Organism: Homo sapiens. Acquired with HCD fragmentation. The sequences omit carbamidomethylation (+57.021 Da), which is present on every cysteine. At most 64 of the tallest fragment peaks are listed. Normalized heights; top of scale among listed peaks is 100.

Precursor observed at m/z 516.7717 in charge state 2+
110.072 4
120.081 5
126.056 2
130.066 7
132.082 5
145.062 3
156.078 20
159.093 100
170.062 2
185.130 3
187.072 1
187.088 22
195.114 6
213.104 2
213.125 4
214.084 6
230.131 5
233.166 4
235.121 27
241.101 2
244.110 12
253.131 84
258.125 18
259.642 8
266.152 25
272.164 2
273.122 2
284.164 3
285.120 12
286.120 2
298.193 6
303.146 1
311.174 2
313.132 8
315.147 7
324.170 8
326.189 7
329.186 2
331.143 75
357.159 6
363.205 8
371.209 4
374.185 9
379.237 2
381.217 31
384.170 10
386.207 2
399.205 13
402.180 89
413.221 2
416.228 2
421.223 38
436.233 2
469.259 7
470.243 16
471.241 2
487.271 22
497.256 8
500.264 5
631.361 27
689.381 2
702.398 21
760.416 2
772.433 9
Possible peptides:
1) SGWALPPAPH (99%)
Mass error: +9.7 ppm
Backbone bonds with an ion: 8 of 9
Measured neutral mass: 1031.529 Da
Ion assignments: y1 +H at 156.078, y2 +P at 253.131, y3 +A at 324.170, y4 +P at 421.223, y5++ +P at 259.642, y6 +L at 631.361, y7 +A at 702.398, b2 +SG at 145.062, b3 +W at 331.143, b4 +A at 402.180, y2-H2O at 235.121, b3-H2O at 313.132, b4-H2O at 384.170, b5-H2O at 497.256, a3 at 303.146, a4 at 374.185, int AL at 185.130, int PP at 195.114, int WA-CO at 230.131, int GW at 244.110, int WA at 258.125, int PPA at 266.152, int GWA at 315.147, int PPAP at 363.205, int WAL at 371.209, int ALPP at 379.237, H immonium at 110.072, W immonium at 159.093